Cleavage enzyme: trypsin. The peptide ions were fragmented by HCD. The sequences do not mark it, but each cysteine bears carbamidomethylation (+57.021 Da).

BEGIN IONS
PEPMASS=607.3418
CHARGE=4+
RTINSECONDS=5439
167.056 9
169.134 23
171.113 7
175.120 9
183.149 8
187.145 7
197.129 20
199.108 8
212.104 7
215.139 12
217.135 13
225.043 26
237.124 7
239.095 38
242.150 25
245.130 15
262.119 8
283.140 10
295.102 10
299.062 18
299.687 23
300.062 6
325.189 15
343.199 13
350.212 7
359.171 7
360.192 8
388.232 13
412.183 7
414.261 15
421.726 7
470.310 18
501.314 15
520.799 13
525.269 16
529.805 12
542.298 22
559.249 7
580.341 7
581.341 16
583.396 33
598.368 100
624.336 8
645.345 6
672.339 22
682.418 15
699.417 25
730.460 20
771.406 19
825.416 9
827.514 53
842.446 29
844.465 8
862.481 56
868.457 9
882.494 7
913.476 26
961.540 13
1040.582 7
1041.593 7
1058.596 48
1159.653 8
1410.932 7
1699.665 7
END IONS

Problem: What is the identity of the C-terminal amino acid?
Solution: It is arginine (R).

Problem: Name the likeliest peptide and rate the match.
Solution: FPNAELVAALGALTPVYTPLNVR [99%]

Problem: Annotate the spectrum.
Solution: 169.134 internal-PV-CO; 171.113 internal-VA; 175.120 y1; 187.145 internal-LT-CO; 197.129 internal-PV; 199.108 internal-TP; 212.104 internal-PN; 215.139 internal-LT; 217.135 a2; 242.150 internal-VAA; 245.130 b2; 283.140 internal-PNA; 299.687 y5++; 325.189 internal-PLN; 343.199 internal-GALT; 350.212 y6++; 359.171 b3; 360.192 internal-PVY; 388.232 y3; 412.183 internal-PNAE; 501.314 y4; 520.799 y9-H2O++; 525.269 internal-PNAEL; 529.805 y9++; 559.249 b5; 581.341 y5-NH3; 598.368 y5; 624.336 internal-PNAELV; 672.339 b6; 699.417 y6; 771.406 b7; 825.416 b8-NH3; 842.446 b8; 844.465 y7-H2O; 862.481 y7; 913.476 b9; 961.540 y8; 1040.582 y9-H2O; 1041.593 y9-H2O M+1; 1058.596 y9; 1159.653 y10